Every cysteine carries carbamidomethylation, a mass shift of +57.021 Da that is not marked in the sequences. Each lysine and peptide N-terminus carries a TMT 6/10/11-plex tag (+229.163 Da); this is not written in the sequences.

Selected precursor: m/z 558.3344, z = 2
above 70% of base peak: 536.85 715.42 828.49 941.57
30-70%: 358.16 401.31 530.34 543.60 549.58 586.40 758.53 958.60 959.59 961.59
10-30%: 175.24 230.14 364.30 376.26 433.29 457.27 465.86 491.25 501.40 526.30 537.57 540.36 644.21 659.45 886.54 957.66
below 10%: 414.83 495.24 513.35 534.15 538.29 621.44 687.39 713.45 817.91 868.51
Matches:
* QVEEILR	very strong, 99%
Mods: only the fixed ones
Calculated monoisotopic mass: 1114.6549 Da
Mass error: -0.6 ppm
Share of listed intensity explained: 55%
Bonds covered: 6 of 6
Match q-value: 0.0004
Observed mass: 1114.654 Da
Order not fixed by the main ion series: none
Assignments: 175.24: y1 | 401.31: y3 | 530.34: y4 | 659.45: y5 | 758.53: y6 | 358.16: b1 | 457.27: b2 | 586.40: b3 | 715.42: b4 | 828.49: b5 | 941.57: b6 | 513.35: y4-NH3 | 687.39: a4 | 549.58: precursor-H2O(2+)

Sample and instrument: The sample was taken from Homo sapiens. Recorded for this sample: fraction: 17. Protein cleavage by trypsin. Mass spectrometer: Orbitrap Fusion Lumos. Fragmentation method: CID. Fragment masses are of low resolution, good to about 0.5 m/z.